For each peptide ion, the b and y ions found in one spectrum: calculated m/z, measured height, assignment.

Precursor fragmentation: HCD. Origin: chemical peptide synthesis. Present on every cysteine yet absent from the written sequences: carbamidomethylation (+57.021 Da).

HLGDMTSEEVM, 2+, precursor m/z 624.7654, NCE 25
150.058;37 "y1", 249.127;24 "y2", 251.150;2 "b2", 378.169;1 "y3", 423.199;2 "b4", 436.184;7 "b8 2+",
500.706;26 "b9 2+", 550.240;6 "b10 2+", 554.239;4 "b5", 655.287;11 "b6", 742.319;10 "b7", 871.361;24 "b8",
1000.404;100 "b9", 1099.472;37 "b10"

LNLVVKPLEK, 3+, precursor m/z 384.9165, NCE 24
147.113;18 "y1", 228.134;87 "b2", 243.650;16 "y4 2+", 276.155;10 "y2", 307.697;8 "y5 2+", 341.218;14 "b3",
357.231;41 "y6 2+", 389.239;5 "y3", 406.766;60 "y7 2+", 440.287;7 "b4", 463.308;94 "y8 2+", 486.292;99 "y4",
520.329;100 "y9 2+", 539.355;2 "b5", 614.387;39 "y5", 713.456;86 "y6", 812.524;48 "y7"

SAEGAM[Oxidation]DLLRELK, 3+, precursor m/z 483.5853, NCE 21
159.076;31 "b2", 260.197;3 "y2", 288.119;5 "b3", 517.289;2 "y8 2+", 552.808;4 "y9 2+", 581.318;46 "y10 2+",
645.840;100 "y11 2+", 681.358;7 "y12 2+"

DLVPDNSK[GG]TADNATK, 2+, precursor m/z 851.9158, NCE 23
229.118;12 "b2", 328.187;6 "b3", 433.241;2 "y4", 688.326;100 "y12 2+", 720.352;2 "y7", 737.860;10 "y13 2+",
1049.522;1 "y9", 1375.645;22 "y12"